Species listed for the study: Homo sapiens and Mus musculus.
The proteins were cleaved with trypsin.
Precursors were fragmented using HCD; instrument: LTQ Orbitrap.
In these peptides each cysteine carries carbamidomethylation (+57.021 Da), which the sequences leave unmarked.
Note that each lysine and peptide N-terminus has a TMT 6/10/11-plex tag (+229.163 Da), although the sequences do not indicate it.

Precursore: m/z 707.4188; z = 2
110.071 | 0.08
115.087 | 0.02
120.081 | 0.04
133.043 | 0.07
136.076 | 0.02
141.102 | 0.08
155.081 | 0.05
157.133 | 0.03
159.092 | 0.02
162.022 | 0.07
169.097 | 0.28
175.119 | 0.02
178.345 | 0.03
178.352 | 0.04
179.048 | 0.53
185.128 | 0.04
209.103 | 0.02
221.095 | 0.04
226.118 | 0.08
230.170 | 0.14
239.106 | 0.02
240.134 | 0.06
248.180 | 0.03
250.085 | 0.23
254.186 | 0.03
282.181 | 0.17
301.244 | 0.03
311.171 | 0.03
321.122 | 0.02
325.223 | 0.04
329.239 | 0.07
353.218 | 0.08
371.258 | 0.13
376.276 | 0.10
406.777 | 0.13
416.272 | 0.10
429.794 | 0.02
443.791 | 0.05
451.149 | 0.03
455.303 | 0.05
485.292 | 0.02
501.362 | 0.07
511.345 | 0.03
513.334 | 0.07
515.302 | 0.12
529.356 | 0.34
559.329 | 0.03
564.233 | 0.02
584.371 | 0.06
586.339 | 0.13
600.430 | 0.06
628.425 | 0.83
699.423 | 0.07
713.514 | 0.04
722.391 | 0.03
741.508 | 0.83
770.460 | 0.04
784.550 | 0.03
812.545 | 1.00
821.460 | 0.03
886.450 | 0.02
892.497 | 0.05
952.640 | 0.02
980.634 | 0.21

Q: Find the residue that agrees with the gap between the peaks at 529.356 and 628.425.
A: The distance between the peaks is 99.069, which fits the residue mass of valine (V), 99.068.

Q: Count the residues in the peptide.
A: 12 residues.

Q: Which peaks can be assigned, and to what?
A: 179.048 y(1) +C | 250.085 y(2) +A | 321.122 y(3) +A | 329.239 b(1) +V | 416.272 b(2) +S | 529.356 b(3) +L | 628.425 b(4) +V | 741.508 b(5) +L | 812.545 b(6) +A | 980.634 b(8) +PA | 511.345 b(3)-H2O | 301.244 a(1) | 501.362 a(3) | 600.430 a(4) | 713.514 a(5) | 784.550 a(6) | 952.640 a(8) | 141.102 internal AP-CO | 157.133 internal LA-CO | 169.097 internal AP | 185.128 internal LA | 240.134 internal APA | 282.181 internal LAP | 353.218 internal LAPA | 133.043 imm(C(cam)) | 230.170 cleaved tag

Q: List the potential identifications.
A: VSLVLAPALAAC (very strong)

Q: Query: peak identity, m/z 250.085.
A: Ion: y(2). m/z: 250.085. Corresponds to the last 2 residues (AC), charge 1+.

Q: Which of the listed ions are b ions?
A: b1, b2, b3, b4, b5, b6 and b8.

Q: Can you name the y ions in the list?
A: y1, y2 and y3.